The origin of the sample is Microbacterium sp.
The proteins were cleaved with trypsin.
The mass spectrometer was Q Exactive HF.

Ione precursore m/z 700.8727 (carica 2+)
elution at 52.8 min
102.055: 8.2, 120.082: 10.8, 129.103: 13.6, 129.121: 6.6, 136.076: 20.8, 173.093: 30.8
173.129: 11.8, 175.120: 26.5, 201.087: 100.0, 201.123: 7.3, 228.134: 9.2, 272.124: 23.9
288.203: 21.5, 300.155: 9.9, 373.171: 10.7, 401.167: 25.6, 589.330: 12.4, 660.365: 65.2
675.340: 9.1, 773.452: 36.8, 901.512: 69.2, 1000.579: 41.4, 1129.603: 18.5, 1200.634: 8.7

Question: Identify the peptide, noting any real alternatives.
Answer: AEAEVQIATAELR, 0.99

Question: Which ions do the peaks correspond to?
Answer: 201.087: b(2) | 901.512: y(8) | 660.365: y(6) | 1000.579: y(9) | 773.452: y(7) | 173.093: a(2) | 175.120: y(1) | 401.167: b(4) | 272.124: b(3) | 288.203: y(2) | 589.330: y(5) | 373.171: a(4) | 300.155: internal AEV | 228.134: internal VQ | 102.055: Imm-E

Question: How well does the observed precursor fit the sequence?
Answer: Calculated m/z 700.8726 implies an error of +0.1 ppm.

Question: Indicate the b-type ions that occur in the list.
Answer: b2, b3 and b4.